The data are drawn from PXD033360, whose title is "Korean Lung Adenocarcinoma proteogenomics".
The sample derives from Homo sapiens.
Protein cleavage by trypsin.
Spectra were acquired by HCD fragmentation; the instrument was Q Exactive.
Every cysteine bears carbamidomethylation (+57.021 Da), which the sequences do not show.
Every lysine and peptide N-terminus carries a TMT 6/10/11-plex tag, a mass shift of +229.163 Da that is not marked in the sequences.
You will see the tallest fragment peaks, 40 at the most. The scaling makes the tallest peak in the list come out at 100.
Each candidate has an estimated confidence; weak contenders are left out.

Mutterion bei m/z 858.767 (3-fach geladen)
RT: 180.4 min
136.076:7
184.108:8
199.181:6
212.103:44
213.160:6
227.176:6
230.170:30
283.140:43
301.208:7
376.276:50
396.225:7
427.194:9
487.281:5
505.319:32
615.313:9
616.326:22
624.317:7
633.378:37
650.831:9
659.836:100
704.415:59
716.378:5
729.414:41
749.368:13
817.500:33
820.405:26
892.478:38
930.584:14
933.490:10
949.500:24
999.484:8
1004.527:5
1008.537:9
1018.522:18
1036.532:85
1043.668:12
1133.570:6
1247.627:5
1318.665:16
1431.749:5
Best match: AAFDDAIAELDTLSEES(fo)YK
Reliability: speculative, 20%
Other candidates: AAFDDAIAELDTLS(fo)EESYK [speculative, 15%]; something unlisted [fair, 65%]
Localization is not certain.
Precursor neutral mass: 2573.279 Da
Matched peaks (top candidate): 136.076 Imm-Y | 230.170 intact tag | 301.208 b1 | 376.276 y1 | 616.326 b4-18 | 749.368 b5 | 820.405 b6 | 933.490 b7 | 999.484 y6 | 1004.527 b8 | 1133.570 b9